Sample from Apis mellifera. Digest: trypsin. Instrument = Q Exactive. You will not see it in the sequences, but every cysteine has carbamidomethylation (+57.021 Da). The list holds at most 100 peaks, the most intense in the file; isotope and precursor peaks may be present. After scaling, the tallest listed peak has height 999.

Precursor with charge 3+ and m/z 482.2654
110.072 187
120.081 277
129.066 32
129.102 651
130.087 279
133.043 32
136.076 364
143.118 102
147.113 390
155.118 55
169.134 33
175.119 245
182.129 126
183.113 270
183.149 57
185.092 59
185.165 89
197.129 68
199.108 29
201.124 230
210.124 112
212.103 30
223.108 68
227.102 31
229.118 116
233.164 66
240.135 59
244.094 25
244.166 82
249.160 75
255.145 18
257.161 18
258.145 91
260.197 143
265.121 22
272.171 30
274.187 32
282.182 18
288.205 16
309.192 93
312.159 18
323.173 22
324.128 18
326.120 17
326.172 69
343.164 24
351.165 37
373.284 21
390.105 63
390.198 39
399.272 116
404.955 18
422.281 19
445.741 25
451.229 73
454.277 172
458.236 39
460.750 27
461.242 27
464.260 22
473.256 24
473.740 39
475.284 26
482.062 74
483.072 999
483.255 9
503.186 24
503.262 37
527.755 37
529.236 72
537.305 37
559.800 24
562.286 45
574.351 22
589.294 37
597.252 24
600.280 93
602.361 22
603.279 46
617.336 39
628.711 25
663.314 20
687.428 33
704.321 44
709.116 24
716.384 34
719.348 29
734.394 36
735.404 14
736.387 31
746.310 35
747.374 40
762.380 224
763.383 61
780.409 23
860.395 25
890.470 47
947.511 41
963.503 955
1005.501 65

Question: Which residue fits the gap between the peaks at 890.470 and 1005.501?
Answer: The gap amounts to 115.031; the matching residue is aspartate (D) at residue mass 115.027.

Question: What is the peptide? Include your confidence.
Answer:
1) QVVLDKCNDIIK, probability 0.99

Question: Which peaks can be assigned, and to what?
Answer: y1-H2O 129.102, y1-NH3 130.087, imm. C(cam) 133.043, y1 147.113, b2-H2O 210.124, y2 260.197, b3-H2O 309.192, y3 373.284, b4-H2O 422.281, y7++ 445.741, y8++ 503.262, b9-H2O++ 527.755, b5-H2O 537.305, y9++ 559.800, y5 602.361, y6 762.380, y6 isotope 763.383, y7 890.470, y8 1005.501

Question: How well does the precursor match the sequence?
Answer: Error -0.8 ppm vs. calculated m/z 482.2658.

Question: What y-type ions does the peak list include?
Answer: y1, y2, y3, y5, y6, y7, y8 and y9.

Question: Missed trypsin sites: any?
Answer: Yes: after K6 (1 in all).